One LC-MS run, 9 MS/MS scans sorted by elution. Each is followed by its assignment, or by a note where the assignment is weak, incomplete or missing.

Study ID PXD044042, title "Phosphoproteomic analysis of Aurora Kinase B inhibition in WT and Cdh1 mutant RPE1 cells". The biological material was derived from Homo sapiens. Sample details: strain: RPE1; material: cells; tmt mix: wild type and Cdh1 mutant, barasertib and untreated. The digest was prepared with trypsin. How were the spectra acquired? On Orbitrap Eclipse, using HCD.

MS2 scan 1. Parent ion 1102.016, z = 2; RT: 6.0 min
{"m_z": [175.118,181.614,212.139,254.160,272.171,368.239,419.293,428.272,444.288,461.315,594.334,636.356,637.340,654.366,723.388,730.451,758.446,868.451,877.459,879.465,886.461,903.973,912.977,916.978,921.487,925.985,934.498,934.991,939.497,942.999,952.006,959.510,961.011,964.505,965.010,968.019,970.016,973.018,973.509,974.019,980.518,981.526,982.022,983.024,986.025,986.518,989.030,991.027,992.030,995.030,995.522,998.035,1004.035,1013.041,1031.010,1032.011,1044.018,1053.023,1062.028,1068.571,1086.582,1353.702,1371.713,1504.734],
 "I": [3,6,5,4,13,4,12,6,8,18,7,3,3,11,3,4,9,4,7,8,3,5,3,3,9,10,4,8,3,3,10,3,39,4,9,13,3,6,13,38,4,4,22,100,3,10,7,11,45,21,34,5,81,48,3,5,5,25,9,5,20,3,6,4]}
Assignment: [TMTpro]-RPAEATSS[Phospho]PTS[Phospho]PERPR
Reliability: moderate
Close rivals: [TMTpro]-RPAEATS[Phospho]SPTS[Phospho]PERPR (very weak); [TMTpro]-RPAEAT[Phospho]SSPTS[Phospho]PERPR (very weak)
Localization is not certain.
Source protein: Multiple myeloma tumor-associated protein 2 (MMTAG2, Q9BU76) | Location: 210-225
Peak assignments under the best match: 1053.023 -> p-H3PO4^2+ | 1086.582 -> b8-H3PO4 | 461.315 -> b1 | 272.171 -> y2 | 654.366 -> y5 | 758.446 -> b4 | 921.487 -> y8-H3PO4 | 428.272 -> y3 | 730.451 -> a4 | 254.160 -> y2-H2O | 636.356 -> y5-H2O | 637.340 -> y5-NH3 | 723.388 -> y6-H3PO4 | 175.118 -> y1

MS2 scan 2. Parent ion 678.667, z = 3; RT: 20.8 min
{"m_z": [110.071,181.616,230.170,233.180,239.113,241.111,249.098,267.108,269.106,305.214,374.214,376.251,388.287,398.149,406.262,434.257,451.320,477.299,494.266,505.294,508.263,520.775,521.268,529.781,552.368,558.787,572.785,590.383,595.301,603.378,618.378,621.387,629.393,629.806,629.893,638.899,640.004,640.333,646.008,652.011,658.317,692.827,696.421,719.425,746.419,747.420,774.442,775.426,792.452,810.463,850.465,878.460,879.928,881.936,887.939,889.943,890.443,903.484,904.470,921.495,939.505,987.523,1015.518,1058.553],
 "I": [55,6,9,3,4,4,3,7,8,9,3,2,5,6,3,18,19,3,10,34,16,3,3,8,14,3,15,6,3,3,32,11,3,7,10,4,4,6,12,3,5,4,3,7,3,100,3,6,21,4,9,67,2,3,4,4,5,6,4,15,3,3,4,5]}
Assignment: [TMTpro]-EAIEMHENGS[Phospho]TK[TMTpro]
Reliability: very strong
Modified residues: a TMTpro tag on the N-terminus, phosphorylation on S10 and a TMTpro tag on K12 | Share of listed intensity explained: 80% | Source protein: Protein HEG homolog 1 (HEG1, Q9ULI3) | Location: 1310-1321
Peak assignments: 747.420 -> b4 | 878.460 -> b5 | 110.071 -> imm(H) | 505.294 -> b2 | 618.378 -> b3 | 792.452 -> y5-H3PO4 | 451.320 -> y1 | 434.257 -> b1 | 508.263 -> b6^2+ | 572.785 -> b7^2+ | 921.495 -> y6-H3PO4 | 552.368 -> y2 | 646.008 -> p-H3PO4^3+ | 621.387 -> y3-H3PO4 | 305.214 -> whole tag | 850.465 -> a5 | 529.781 -> y7-H3PO4^2+ | 269.106 -> internal-MH | 267.108 -> internal-HE | 629.806 -> b8^2+ | 719.425 -> a4 | 398.149 -> internal-EMH | 590.383 -> a3 | 1058.553 -> y7-H3PO4 | 658.317 -> b9^2+ | 1015.518 -> b6 | 692.827 -> b10-H3PO4^2+ | 241.111 -> internal-MH-CO | 239.113 -> internal-HE-CO | 249.098 -> internal-HE-H2O | 477.299 -> a2 | 595.301 -> y8-H3PO4^2+ | 987.523 -> a6 | 406.262 -> a1

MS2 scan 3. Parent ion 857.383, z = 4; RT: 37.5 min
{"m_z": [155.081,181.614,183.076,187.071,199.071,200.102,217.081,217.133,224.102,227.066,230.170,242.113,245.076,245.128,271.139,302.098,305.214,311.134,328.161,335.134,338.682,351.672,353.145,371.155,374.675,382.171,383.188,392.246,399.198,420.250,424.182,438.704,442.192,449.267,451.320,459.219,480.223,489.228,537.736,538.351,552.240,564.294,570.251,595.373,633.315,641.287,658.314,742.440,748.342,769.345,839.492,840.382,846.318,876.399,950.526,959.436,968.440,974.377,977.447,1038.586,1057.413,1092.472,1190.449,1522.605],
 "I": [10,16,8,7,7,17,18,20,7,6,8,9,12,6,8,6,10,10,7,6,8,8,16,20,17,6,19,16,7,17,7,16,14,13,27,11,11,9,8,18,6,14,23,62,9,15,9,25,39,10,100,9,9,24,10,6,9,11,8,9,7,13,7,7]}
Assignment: [TMTpro]-SGDS[Phospho]DQTDEDGEPGSEAQAQAQPFGSK[TMTpro]
Reliability: very strong
Modified residues: a TMTpro tag on the N-terminus, phosphorylation on S4 and a TMTpro tag on K27 | Share of listed intensity explained: 73% | Source protein: Melanophilin (MLPH, Q9BV36) | Location: 159-185
Peak assignments: 839.492 -> y5 | 595.373 -> y3 | 748.342 -> b5-H3PO4 | 451.320 -> y1 | 742.440 -> y4 | 876.399 -> b6-H3PO4 | 570.251 -> internal-PGSEAQ | 217.133 -> internal-PF-CO | 371.155 -> internal-EPGS | 538.351 -> y2 | 217.081 -> internal-TD | 420.250 -> y5^2+ | 200.102 -> internal-AQ | 392.246 -> b1 | 442.192 -> internal-PGSEA | 564.294 -> b3 | 449.267 -> b2 | 1092.472 -> b8-H3PO4 | 245.076 -> internal-DE | 974.377 -> b6 | 305.214 -> whole tag | 950.526 -> y6-NH3 | 155.081 -> internal-PG | 846.318 -> b5 | 1038.586 -> y7 | 242.113 -> internal-PGS | 633.315 -> b4-H3PO4 | 271.139 -> internal-AQA | 977.447 -> b7-H3PO4 | 199.071 -> internal-TD-H2O | 328.161 -> internal-QAQ | 187.071 -> internal-GE | 1057.413 -> b7-H2O | 1522.605 -> b12-H3PO4 | 224.102 -> internal-PGS-H2O | 1190.449 -> b8 | 399.198 -> internal-AQAQ | 245.128 -> internal-PF | 227.066 -> internal-DE-H2O | 302.098 -> internal-EDG

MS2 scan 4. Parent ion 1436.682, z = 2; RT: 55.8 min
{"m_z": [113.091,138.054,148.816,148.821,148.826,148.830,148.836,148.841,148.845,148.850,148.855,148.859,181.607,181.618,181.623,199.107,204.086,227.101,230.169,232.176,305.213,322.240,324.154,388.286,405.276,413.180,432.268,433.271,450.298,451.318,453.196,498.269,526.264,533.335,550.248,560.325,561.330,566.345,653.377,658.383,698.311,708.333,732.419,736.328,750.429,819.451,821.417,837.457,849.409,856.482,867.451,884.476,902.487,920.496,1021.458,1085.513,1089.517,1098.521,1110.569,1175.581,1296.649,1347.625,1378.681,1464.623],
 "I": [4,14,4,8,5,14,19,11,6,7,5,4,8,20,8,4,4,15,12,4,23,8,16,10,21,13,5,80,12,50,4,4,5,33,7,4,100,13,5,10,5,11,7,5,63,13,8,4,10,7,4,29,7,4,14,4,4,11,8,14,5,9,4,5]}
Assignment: [TMTpro]-QQPPEPEWIGDGESTS[Phospho]PSDK[TMTpro]
Reliability: moderate
Close rivals: [TMTpro]-QQPPEPEWIGDGEST[Phospho]SPSDK[TMTpro] (very weak); [TMTpro]-QQPPEPEWIGDGES[Phospho]TSPSDK[TMTpro] (very weak)
Localization is not certain.
Source protein: ATP-binding cassette sub-family F member 1 (ABCF1, Q8NE71) | Location: 7-26
Peak assignments under the best match: 561.330 -> b2 | 433.271 -> b1 | 750.429 -> y4 | 451.318 -> y1 | 533.335 -> a2 | 884.476 -> b5 | 305.213 -> whole tag | 405.276 -> a1 | 324.154 -> internal-PPE | 227.101 -> internal-PE | 566.345 -> y2 | 413.180 -> internal-PEW | 819.451 -> y5-H3PO4 | 658.383 -> b3 | 1110.569 -> b7 | 856.482 -> a5 | 550.248 -> internal-PPEPE | 732.419 -> y4-H2O | 1296.649 -> b8 | 698.311 -> internal-PEWIGD | 736.328 -> internal-PPEPEW | 526.264 -> internal-PEWI | 653.377 -> y3 | 199.107 -> internal-PE-CO | 867.451 -> b5-NH3 | 453.196 -> internal-PEPE | 920.496 -> y6-H3PO4

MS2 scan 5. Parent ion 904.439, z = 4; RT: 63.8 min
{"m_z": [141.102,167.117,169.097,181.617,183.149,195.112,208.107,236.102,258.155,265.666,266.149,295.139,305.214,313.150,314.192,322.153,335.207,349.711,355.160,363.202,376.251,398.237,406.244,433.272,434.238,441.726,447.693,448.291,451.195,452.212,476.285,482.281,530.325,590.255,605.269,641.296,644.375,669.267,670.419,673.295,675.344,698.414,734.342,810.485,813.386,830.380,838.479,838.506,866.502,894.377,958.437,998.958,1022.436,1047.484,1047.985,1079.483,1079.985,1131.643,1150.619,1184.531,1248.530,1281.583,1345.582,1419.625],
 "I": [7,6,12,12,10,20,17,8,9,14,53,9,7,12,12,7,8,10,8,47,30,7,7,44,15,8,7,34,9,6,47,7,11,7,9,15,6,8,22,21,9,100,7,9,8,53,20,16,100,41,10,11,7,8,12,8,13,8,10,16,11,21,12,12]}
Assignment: [TMTpro]-AGPPAPAPPAPIPPPAPSQSS[Phospho]PPEQPQSMEM[Oxidation]R
Reliability: weak
Close rivals: [TMTpro]-AGPPAPAPPAPIPPPAPSQS[Phospho]SPPEQPQSMEM[Oxidation]R (very weak); [TMTpro]-AGPPAPAPPAPIPPPAPS[Phospho]QSSPPEQPQSMEM[Oxidation]R (very weak)
Localization is not certain.
Source protein: RelA-associated inhibitor (PPP1R13L, Q8WUF5) | Location: 577-608
Peak assignments under the best match: 866.502 -> b7 | 698.414 -> b5 | 830.380 -> y7-CH4SO | 266.149 -> internal-PPA | 363.202 -> internal-PPAP | 476.285 -> internal-PPAPI | 433.272 -> b2 | 894.377 -> y7 | 376.251 -> b1 | 670.419 -> a5 | 1281.583 -> y11-CH4SO | 673.295 -> y11^2+ | 838.506 -> a7 | 1184.531 -> y10-CH4SO | 434.238 -> internal-PPAPA | 641.296 -> y11-CH4SO^2+ | 1345.582 -> y11 | 313.150 -> internal-PSQ | 1248.530 -> y10 | 530.325 -> b3 | 958.437 -> y8-CH4SO | 258.155 -> y2-CH4SO | 451.195 -> y3 | 605.269 -> y5-CH4SO | 295.139 -> internal-PSQ-H2O | 669.267 -> y5 | 1131.643 -> b10 | 355.160 -> internal-PEQ | 1022.436 -> y8 | 447.693 -> y7^2+ | 305.214 -> whole tag | 322.153 -> y2 | 452.212 -> internal-PPEQ

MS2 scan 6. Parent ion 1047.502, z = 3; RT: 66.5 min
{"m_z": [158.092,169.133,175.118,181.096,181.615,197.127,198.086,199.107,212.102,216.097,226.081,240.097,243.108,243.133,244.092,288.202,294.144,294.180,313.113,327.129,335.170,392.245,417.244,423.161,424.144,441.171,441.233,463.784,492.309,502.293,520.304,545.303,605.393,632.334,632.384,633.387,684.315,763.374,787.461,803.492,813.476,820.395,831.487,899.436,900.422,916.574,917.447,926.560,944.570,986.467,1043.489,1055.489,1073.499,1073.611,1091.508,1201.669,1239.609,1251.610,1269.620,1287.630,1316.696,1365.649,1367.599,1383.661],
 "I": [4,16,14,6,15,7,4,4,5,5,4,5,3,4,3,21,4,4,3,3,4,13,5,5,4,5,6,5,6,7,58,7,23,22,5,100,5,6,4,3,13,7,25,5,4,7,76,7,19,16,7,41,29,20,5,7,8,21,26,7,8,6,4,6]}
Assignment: [TMTpro]-SQLPTLEQDGGTQNPVSS[Phospho]PGMSQELR
Reliability: very strong
Modified residues: a TMTpro tag on the N-terminus and phosphorylation on S18 | Share of listed intensity explained: 80% | Source protein: Transcriptional coactivator YAP1 (YAP1, P46937) | Location: 350-375
Peak assignments: 633.387 -> b3 | 917.447 -> y8 | 520.304 -> b2 | 1073.499 -> y10-H3PO4 | 1269.620 -> y12-H3PO4 | 831.487 -> b5 | 605.393 -> a3 | 632.334 -> y5 | 288.202 -> y2 | 1073.611 -> b7 | 944.570 -> b6 | 986.467 -> y9-H3PO4 | 169.133 -> internal-PV-CO | 175.118 -> y1 | 813.476 -> b5-H2O | 392.245 -> b1 | 1316.696 -> b9 | 820.395 -> y7 | 916.574 -> a6 | 197.127 -> internal-PV | 502.293 -> b2-H2O | 545.303 -> y4 | 1201.669 -> b8 | 926.560 -> b6-H2O | 492.309 -> a2 | 1383.661 -> y13-H3PO4 | 181.096 -> internal-PT-H2O | 763.374 -> y6 | 441.233 -> internal-PTLE | 899.436 -> y8-H2O | 684.315 -> internal-PTLEQD | 417.244 -> y3 | 212.102 -> internal-NP | 216.097 -> internal-SQ | 198.086 -> internal-SQ-H2O | 900.422 -> y8-NH3 | 199.107 -> internal-PT | 243.133 -> internal-LE | 158.092 -> y1-NH3 | 1367.599 -> y12 | 243.108 -> internal-QN | 803.492 -> a5 | 244.092 -> internal-QD

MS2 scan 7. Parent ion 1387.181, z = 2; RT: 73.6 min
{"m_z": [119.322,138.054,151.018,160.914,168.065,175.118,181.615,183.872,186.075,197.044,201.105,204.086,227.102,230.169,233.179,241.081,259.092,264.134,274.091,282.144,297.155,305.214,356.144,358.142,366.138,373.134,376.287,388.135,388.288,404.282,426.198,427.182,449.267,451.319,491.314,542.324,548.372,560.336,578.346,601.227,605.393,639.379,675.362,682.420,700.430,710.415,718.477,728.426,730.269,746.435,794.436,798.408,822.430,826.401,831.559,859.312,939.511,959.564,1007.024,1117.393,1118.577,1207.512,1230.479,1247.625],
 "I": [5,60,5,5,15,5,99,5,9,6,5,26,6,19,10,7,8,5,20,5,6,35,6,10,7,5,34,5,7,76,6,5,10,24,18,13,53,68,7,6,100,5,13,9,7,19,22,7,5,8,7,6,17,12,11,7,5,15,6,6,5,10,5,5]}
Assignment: [TMTpro]-VSS[Phospho]PAPMEGGEEEEELLGPK[TMTpro]
Reliability: strong
Modified residues: a TMTpro tag on the N-terminus, phosphorylation on S3 and a TMTpro tag on K20 | Share of listed intensity explained: 49% | Source protein: AT-rich interactive domain-containing protein 1A (ARID1A, O14497) | Location: 1753-1772
Peak assignments: 605.393 -> y3 | 404.282 -> b1 | 560.336 -> b3-H3PO4 | 548.372 -> y2 | 305.214 -> whole tag | 376.287 -> a1 | 451.319 -> y1 | 718.477 -> y4 | 491.314 -> b2 | 826.401 -> b5 | 831.559 -> y5 | 358.142 -> internal-PME | 259.092 -> internal-EE | 728.426 -> b5-H3PO4 | 241.081 -> internal-EE-H2O | 601.227 -> internal-PMEGGE | 798.408 -> a5 | 373.134 -> internal-EGGE | 388.135 -> internal-EEE

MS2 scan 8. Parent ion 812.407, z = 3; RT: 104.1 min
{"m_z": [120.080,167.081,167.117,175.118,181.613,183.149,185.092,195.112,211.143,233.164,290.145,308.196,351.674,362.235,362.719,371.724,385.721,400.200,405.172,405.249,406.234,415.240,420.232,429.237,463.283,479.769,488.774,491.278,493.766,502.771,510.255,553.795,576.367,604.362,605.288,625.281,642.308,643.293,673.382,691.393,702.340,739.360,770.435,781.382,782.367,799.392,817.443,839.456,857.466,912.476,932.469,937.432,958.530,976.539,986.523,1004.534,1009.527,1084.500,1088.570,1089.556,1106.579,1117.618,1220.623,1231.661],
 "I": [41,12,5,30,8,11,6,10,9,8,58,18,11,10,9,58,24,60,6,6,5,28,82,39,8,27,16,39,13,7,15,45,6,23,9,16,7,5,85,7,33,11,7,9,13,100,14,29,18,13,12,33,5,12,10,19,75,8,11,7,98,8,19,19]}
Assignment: [TMTpro]-GELS[Phospho]PSFLNPPLPPSIDDR
Reliability: strong
Modified residues: a TMTpro tag on the N-terminus and phosphorylation on S4 | Share of listed intensity explained: 70% | Source protein: Microtubule-associated protein 1A (MAP1A, P78559) | Location: 2446-2464
Peak assignments: 799.392 -> y7 | 1106.579 -> y10 | 673.382 -> b4-H3PO4 | 1009.527 -> y9 | 400.200 -> y7^2+ | 290.145 -> y2 | 553.795 -> y10^2+ | 120.080 -> imm(F) | 491.278 -> b2 | 937.432 -> b6-H2O | 702.340 -> y6 | 175.118 -> y1 | 604.362 -> b3 | 1220.623 -> y11 | 1231.661 -> b9-H3PO4 | 1004.534 -> b7-H3PO4 | 308.196 -> internal-PPL | 857.466 -> b6-H3PO4 | 625.281 -> internal-PPSIDD | 510.255 -> internal-PPSID | 912.476 -> y8 | 782.367 -> y7-NH3 | 167.081 -> internal-PS-H2O | 183.149 -> internal-PL-CO | 351.674 -> y6^2+ | 1088.570 -> y10-H2O | 195.112 -> internal-PP | 362.235 -> b1 | 211.143 -> internal-PL | 605.288 -> y5 | 781.382 -> y7-H2O | 1117.618 -> b8-H3PO4 | 463.283 -> a2 | 1084.500 -> b7-H2O | 770.435 -> b5-H3PO4 | 1089.556 -> y10-NH3 | 405.172 -> y3 | 405.249 -> internal-PPLP | 576.367 -> a3 | 185.092 -> internal-PS | 167.117 -> internal-PP-CO

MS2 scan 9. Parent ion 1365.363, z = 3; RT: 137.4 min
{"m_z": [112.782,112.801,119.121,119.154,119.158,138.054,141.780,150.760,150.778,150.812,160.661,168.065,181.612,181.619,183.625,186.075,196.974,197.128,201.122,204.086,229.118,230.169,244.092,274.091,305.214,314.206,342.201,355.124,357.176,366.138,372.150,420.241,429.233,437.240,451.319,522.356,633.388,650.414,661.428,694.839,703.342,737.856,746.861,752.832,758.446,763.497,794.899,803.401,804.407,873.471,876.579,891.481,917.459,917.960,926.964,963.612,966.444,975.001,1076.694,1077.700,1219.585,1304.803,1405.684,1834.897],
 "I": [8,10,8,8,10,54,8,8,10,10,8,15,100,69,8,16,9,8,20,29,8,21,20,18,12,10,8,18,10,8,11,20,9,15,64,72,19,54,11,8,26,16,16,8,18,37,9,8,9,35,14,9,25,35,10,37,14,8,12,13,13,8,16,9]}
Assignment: [TMTpro]-DRLS[Phospho]DSTTGADSLLDISSEADQQDLLSLLQAK[TMTpro]
Reliability: very weak
Close rivals: [TMTpro]-DRLSDS[Phospho]TTGADSLLDISSEADQQDLLSLLQAK[TMTpro] (very weak); [TMTpro]-DRLSDSTT[Phospho]GADSLLDISSEADQQDLLSLLQAK[TMTpro] (very weak); [TMTpro]-DRLSDST[Phospho]TGADSLLDISSEADQQDLLSLLQAK[TMTpro] (very weak)
Localization is not certain.
Source protein: Ankycorbin (RAI14, Q9P0K7) | Location: 324-355
Peak assignments under the best match: 522.356 -> y2 | 451.319 -> y1 | 650.414 -> y3 | 763.497 -> y4 | 963.612 -> y6 | 917.960 -> b15-H3PO4^2+ iso1 | 873.471 -> b5-H3PO4 | 703.342 -> b11-H3PO4^2+ | 917.459 -> b15-H3PO4^2+ | 201.122 -> internal-SL | 420.241 -> b1 | 244.092 -> internal-DQ | 633.388 -> y3-NH3 | 758.446 -> b4-H3PO4 | 1405.684 -> b11-H3PO4 | 746.861 -> b12-H3PO4^2+ | 437.240 -> b5-H3PO4^2+ | 876.579 -> y5 | 966.444 -> b15^2+ | 1077.700 -> y7 iso1 | 1076.694 -> y7 | 305.214 -> whole tag | 661.428 -> a3 | 372.150 -> internal-DQQ | 357.176 -> internal-QDL | 314.206 -> internal-SLL | 429.233 -> internal-DSLL | 803.401 -> b13-H3PO4^2+ | 229.118 -> internal-LD | 342.201 -> internal-LLD | 1304.803 -> y9